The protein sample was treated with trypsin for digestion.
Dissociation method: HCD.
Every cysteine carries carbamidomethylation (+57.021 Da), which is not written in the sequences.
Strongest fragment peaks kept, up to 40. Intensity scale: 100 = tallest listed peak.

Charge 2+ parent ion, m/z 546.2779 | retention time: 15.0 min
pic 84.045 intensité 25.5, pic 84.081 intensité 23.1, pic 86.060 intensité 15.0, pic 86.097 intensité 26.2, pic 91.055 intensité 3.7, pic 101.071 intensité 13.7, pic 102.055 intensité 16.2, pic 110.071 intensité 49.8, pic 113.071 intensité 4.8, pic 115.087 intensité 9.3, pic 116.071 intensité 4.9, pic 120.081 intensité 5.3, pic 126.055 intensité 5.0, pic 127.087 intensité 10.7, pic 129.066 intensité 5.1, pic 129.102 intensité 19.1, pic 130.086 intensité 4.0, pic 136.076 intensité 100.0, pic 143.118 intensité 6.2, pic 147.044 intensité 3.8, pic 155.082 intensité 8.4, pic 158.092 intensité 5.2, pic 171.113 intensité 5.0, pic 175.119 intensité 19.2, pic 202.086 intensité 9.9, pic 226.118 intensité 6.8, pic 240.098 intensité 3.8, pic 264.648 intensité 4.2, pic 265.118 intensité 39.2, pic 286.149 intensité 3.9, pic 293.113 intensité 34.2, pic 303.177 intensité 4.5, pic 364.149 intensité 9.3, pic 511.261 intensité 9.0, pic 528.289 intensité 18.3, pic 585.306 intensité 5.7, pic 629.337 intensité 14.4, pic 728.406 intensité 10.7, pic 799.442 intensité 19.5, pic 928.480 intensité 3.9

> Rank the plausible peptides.
YEAVTPQQR
Match confidence: almost certain

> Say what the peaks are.
imm(E-H2O): 84.045
imm(Q): 101.071
imm(E): 102.055
imm(Y): 136.076
AV-CO internal: 143.118
y1-NH3: 158.092
AV internal: 171.113
y1: 175.119
PQ internal: 226.118
y4++: 264.648
a2: 265.118
y2-NH3: 286.149
b2: 293.113
y2: 303.177
b3: 364.149
y4-NH3: 511.261
y4: 528.289
y5: 629.337
y6: 728.406
y7: 799.442
y8: 928.480